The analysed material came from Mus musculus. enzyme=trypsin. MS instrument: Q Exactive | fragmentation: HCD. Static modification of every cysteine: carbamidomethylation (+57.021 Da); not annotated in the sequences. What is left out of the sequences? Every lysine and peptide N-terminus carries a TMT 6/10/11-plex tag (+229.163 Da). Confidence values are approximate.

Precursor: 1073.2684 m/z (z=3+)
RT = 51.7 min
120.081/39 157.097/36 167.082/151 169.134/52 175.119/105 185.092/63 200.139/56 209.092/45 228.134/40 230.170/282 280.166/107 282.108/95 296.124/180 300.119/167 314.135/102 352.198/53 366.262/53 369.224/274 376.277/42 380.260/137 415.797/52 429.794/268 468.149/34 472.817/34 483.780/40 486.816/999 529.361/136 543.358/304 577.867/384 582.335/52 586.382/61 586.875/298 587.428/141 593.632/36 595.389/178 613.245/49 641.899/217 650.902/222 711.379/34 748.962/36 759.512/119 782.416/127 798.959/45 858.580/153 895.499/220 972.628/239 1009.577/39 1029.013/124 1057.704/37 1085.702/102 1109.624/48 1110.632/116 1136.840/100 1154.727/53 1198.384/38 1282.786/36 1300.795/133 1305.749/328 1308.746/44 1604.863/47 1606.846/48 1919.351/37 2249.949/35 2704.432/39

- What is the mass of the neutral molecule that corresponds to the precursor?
  First m/z − 1.00728, then × 3: 3216.783 Da.

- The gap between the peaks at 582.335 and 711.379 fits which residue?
  The peaks are 129.044 apart, matching glutamate (E) with residue mass 129.043.

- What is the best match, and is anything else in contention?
  KTAVNISQPSEPSDPVTILAENVPPR - very high, 99%

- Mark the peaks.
  157.097 int PS-CO
167.082 int PS-H2O
175.119 y1
185.092 int PS
200.139 int NI-CO
228.134 int NI
230.170 tag ion
282.108 int PSD-H2O
296.124 int PSE-H2O
300.119 int PSD
314.135 int PSE
352.198 y3-NH3
369.224 y3
380.260 b3^2
429.794 b4^2
486.816 b5^2
543.358 b6^2
577.867 b7-H2O^2
582.335 y5
586.875 b7^2
587.428 b1
613.245 int PSEPSD
641.899 b8-H2O^2
650.902 b8^2
711.379 y6
759.512 b3
782.416 y7
798.959 b11-NH3^2
858.580 b4
895.499 y8
972.628 b5
1085.702 b6
1109.624 y10
1154.727 b7-H2O
1282.786 b8-H2O
1300.795 b8
1305.749 y12
1604.863 y15

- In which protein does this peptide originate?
  Titin (Ttn, A2ASS6), residues 21058 to 21083.

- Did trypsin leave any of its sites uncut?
  The peptide has 1, after K1.

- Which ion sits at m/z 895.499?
  m/z 895.499 is y8: the last 8 residues (LAENVPPR), charge 1+.

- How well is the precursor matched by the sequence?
  The m/z calculates to 1073.2659, so the error is +2.3 ppm.